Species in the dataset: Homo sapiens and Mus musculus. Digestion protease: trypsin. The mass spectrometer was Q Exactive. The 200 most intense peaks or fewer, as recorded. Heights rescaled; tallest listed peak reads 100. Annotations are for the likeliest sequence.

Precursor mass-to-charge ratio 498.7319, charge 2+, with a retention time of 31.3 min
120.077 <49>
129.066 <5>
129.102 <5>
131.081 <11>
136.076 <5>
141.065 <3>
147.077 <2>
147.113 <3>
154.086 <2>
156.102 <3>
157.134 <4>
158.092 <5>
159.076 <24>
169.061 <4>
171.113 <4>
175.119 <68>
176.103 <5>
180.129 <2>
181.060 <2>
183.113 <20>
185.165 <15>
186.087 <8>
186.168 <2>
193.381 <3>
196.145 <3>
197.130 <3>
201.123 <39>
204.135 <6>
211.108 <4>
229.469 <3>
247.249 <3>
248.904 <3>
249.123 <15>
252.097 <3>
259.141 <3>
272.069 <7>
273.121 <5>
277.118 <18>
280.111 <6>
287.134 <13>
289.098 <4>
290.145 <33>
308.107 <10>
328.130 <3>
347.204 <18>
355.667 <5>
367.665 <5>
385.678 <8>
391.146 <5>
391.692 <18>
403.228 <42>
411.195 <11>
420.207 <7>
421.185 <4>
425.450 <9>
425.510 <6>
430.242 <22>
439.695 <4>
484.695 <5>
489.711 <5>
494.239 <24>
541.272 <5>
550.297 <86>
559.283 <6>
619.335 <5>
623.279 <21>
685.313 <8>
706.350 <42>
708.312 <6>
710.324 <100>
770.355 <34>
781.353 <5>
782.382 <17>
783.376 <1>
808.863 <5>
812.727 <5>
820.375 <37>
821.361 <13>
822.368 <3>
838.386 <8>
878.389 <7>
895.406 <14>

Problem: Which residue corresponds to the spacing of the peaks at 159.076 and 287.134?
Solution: The residue matching the gap of 128.058 is glutamine (Q), residue mass 128.059.

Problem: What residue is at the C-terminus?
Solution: Arginine, symbol R.

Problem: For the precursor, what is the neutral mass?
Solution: Computed: 995.449 Da. Method: (m/z − 1.00728) × 2.

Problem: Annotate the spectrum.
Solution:
- y1, 175.119
- y2, 290.145
- y3, 403.228
- y4, 550.297
- y5, 710.324
- y5 2+, 355.667
- y6, 838.386
- y7, 895.406
- b2, 159.076
- b3, 287.134
- y1-NH3, 158.092
- y2-NH3, 273.121
- y6-H2O, 820.375
- y6-NH3, 821.361
- y7-NH3 2+, 439.695
- b2-H2O, 141.065
- a2, 131.081
- a3, 259.141
- int. GQ, 186.087
- int. C(cam)F-CO, 280.111
- int. QC(cam), 289.098
- int. C(cam)F, 308.107
- y6-NH3 isotope, 822.368

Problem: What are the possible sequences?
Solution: TGQC(cam)FIDR, 99%

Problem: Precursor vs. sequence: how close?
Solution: Theoretical m/z = 498.7320, thus error = -0.2 ppm.

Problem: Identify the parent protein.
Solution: Avidin (AVD, P02701, Gallus gallus), residues 104 to 111.